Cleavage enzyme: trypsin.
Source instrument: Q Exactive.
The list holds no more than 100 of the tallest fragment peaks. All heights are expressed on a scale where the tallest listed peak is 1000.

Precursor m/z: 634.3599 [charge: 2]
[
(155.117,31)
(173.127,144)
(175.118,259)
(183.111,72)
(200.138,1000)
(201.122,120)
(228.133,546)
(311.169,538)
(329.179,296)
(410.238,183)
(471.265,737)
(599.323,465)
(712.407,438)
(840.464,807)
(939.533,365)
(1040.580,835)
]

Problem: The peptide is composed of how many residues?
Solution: Number of residues: 11.

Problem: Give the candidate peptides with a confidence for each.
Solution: NITVQIQPAQR, probability 99%

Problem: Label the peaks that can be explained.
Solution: 173.127 = internal TV-CO, 175.118 = y1, 183.111 = internal TV-H2O, 200.138 = a2, 201.122 = internal TV, 228.133 = b2, 311.169 = b3-H2O, 329.179 = b3, 410.238 = b4-H2O, 471.265 = y4, 599.323 = y5, 712.407 = y6, 840.464 = y7, 939.533 = y8, 1040.580 = y9

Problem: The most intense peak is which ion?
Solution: m/z 200.138 is due to a2, that is, the first 2 residues (NI), charge 1+, minus CO.

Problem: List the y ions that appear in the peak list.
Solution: y1, y4, y5, y6, y7, y8 and y9.

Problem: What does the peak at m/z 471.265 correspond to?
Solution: That peak, m/z 471.265, is y4: the last 4 residues (PAQR), charge 1+.